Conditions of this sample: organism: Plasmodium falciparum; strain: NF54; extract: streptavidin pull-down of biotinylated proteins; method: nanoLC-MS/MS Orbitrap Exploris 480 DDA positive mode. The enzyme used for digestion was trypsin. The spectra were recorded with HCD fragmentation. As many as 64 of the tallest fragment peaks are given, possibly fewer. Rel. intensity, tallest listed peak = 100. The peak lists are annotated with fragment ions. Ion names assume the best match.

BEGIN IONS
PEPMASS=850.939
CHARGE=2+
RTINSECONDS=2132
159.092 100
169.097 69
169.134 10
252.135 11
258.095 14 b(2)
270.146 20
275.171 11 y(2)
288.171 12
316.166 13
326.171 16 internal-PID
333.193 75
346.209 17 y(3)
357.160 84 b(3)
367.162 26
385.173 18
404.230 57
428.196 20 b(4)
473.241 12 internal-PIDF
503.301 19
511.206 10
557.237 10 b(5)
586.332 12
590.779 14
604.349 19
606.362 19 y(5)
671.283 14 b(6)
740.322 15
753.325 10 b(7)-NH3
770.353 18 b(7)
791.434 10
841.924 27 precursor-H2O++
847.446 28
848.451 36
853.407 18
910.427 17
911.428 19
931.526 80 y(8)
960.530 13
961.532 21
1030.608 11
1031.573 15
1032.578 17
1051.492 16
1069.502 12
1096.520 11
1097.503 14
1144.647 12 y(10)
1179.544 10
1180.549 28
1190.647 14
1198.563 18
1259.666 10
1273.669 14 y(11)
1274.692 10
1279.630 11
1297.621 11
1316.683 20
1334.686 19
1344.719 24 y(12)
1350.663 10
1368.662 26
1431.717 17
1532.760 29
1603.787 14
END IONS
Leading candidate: C[+57.0215]PVAENVPIDFLAQK
Estimated probability: 0.99
Mods: carbamidomethylation on C1
Bond coverage: 9 of 14
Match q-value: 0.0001
Order taken from the database: C1-P2, P8-D10, F11-L12, Q14-K15